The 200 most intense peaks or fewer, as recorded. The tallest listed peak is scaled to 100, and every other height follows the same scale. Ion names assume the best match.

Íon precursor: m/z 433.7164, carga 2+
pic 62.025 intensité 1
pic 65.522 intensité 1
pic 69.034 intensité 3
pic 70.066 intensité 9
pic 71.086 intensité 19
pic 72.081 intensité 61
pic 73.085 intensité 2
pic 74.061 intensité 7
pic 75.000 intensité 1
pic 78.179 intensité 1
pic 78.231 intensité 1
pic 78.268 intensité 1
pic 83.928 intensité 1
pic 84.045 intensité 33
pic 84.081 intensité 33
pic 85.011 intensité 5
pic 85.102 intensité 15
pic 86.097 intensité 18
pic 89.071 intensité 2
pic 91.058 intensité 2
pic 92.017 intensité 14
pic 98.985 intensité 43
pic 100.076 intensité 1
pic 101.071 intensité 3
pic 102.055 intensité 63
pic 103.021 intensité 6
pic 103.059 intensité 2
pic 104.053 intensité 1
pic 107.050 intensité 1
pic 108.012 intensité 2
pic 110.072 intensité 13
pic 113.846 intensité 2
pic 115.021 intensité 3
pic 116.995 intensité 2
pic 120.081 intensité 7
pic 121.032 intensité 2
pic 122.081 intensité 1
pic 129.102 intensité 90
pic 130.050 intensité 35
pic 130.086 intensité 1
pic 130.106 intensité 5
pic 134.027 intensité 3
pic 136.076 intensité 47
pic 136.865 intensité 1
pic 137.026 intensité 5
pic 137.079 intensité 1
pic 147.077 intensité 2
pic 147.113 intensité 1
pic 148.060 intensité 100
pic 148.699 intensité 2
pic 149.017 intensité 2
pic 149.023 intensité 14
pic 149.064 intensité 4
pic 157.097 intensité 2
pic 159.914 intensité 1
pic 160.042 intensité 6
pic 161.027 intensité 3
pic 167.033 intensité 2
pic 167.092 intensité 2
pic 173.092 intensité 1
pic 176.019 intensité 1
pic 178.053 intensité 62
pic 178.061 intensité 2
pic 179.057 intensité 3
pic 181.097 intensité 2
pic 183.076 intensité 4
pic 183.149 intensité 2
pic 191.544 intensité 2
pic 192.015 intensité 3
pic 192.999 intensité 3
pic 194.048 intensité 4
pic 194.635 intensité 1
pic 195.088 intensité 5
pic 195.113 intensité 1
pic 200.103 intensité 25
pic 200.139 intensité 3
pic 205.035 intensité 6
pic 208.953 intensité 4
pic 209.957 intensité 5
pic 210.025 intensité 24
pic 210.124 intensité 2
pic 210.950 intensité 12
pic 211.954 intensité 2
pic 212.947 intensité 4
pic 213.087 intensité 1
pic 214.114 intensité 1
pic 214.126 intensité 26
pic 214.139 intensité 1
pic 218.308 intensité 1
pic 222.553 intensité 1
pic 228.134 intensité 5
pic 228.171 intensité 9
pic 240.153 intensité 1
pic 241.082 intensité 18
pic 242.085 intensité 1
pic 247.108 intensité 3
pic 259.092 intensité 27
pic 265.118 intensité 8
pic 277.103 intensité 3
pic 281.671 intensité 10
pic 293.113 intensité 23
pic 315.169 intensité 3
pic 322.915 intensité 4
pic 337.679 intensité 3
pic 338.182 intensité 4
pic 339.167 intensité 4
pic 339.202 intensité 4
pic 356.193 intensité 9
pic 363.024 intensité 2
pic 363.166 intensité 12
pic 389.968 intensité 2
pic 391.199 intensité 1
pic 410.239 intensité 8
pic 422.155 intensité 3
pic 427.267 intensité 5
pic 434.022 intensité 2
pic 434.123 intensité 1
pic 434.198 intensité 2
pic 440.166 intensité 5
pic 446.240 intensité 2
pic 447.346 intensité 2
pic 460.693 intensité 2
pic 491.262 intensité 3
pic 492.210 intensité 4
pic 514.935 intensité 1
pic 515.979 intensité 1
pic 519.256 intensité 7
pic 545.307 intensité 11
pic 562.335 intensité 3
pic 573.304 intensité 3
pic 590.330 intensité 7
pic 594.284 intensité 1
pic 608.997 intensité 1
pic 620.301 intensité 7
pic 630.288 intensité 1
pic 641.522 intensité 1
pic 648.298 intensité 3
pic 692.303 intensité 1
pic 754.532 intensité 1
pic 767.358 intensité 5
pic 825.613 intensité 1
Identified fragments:
  148.060 y1 +E
  277.103 y2 +E
  440.166 y3 +Y
  767.358 y6 +KAQ
  228.171 b2 +VK
  427.267 b4 +AQ
  214.139 b4²⁺
  590.330 b5 +Y
  130.050 y1-H2O
  259.092 y2-H2O
  422.155 y3-H2O
  410.239 b4-NH3
  573.304 b5-NH3
  562.335 a5
  363.166 int AQY
  491.262 int KAQY
  492.210 int AQYE
  72.081 immonium V
  84.045 immonium E-H2O
  84.081 immonium K-NH3
  101.071 immonium Q
  102.055 immonium E
  136.076 immonium Y
  73.085 immonium V+i
  103.059 immonium E+i
  137.079 immonium Y+i
Suggested sequence: VKAQYEE
Match confidence: 95%
Not ruled out: none
Modified residues: none; Formula: C38H59N9O14; Error: +0.1 ppm; Intensity explained: 40%; Bonds covered: 5 of 6

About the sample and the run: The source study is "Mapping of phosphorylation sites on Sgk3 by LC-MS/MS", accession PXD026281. Material from Homo sapiens was analysed. Experimental condition: strain: Sf9 insect cells (expression host); material: purified recombinant Sgk3 protein; extract: GluC digest. Proteins were subjected to digestion with Glu-C. Run on Q Exactive. Peaks come from MaxQuant's processed lists, in which most multiply charged fragments are given as 1+.